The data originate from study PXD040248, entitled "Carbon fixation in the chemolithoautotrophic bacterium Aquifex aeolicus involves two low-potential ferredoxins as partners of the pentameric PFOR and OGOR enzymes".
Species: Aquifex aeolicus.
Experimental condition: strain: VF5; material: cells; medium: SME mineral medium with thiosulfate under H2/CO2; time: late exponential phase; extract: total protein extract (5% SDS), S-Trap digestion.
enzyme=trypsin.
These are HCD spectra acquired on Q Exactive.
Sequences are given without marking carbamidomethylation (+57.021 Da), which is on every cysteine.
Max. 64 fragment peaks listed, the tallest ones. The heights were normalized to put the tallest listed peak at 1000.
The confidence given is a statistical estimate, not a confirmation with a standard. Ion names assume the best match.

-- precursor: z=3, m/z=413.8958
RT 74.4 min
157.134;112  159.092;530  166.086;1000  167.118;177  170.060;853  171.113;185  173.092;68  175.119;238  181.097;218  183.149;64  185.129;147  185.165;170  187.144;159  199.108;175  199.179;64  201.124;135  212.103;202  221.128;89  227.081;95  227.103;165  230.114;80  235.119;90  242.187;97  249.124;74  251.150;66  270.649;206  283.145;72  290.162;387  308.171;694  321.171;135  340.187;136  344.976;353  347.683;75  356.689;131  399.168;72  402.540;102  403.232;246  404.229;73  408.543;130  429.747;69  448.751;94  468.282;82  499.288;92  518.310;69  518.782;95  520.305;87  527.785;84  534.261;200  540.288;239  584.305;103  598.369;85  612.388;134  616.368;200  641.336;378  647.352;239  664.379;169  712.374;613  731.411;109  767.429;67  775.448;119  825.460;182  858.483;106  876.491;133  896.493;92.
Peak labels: 166.086 -> y1, 171.113 -> b2, 249.124 -> y2-H2O, 290.162 -> b3-H2O, 308.171 -> b3, 340.187 -> internal PEL, 468.282 -> internal PELK, 647.352 -> b6, 775.448 -> b7
Possible identities:
  GIHPELKPTTF	0.98
PTMs: none
Formula: C58H90N14O16
Calculated monoisotopic mass: 1238.6659 Da
Precursor error: -0.3 ppm
Share of listed intensity explained: 24%
From protein: Large ribosomal subunit protein bL31 (rpmE, P58413)
Protein positions: 4-14